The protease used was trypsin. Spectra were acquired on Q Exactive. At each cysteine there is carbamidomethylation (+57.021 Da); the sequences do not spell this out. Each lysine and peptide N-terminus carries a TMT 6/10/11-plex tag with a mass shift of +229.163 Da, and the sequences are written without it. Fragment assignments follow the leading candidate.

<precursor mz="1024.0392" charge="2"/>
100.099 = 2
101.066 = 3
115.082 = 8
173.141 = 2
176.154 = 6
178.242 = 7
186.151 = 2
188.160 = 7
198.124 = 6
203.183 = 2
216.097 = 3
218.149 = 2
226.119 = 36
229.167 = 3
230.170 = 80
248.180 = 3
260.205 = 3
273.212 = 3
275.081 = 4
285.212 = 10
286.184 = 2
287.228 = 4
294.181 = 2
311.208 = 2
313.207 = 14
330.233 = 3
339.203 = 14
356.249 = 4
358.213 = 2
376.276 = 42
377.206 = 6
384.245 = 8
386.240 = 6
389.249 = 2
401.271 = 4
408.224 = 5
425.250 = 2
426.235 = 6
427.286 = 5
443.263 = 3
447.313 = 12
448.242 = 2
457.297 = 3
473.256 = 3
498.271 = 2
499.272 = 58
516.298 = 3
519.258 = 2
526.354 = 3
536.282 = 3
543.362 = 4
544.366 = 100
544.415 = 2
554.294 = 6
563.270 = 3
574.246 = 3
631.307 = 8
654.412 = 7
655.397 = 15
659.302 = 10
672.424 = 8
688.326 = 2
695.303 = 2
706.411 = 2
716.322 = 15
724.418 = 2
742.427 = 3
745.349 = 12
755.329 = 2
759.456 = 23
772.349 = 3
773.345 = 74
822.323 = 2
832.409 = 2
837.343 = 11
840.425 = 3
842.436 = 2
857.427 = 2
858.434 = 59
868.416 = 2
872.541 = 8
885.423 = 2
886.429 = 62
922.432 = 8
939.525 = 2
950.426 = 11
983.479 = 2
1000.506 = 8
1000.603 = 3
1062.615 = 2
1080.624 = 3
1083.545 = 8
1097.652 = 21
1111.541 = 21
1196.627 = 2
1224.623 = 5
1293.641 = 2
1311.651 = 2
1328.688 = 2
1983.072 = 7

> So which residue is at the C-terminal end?
The residue is lysine (K).

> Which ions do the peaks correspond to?
230.170,whole tag
275.081,CGG internal
339.203,LPQ internal
376.276,y1
377.206,b1
384.245,b2-CH4SO
426.235,PQIS internal
447.313,y2
448.242,b2
499.272,b3-CH4SO
526.354,y3-H2O
544.366,y3
554.294,PQISQ internal
563.270,b3
654.412,y4-H2O
655.397,y4-NH3
659.302,b4-CH4SO
672.424,y4
716.322,b5-CH4SO
742.427,y5-NH3
759.456,y5
773.345,b6-CH4SO
837.343,b6
872.541,y6
886.429,b7-CH4SO
922.432,a7
950.426,b7
983.479,b8-CH4SO
1000.603,y7
1080.624,y8-NH3
1097.652,y8
1111.541,b9-CH4SO
1224.623,b10-CH4SO
1311.651,b11-CH4SO

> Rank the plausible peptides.
M(ox)ADCGGLPQISQPAK
Confidence: 99%

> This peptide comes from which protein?
Protein NDRG1 (NDRG1, Q92597), residues 286 to 300.

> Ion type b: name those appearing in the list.
b1, b2, b3, b6 and b7.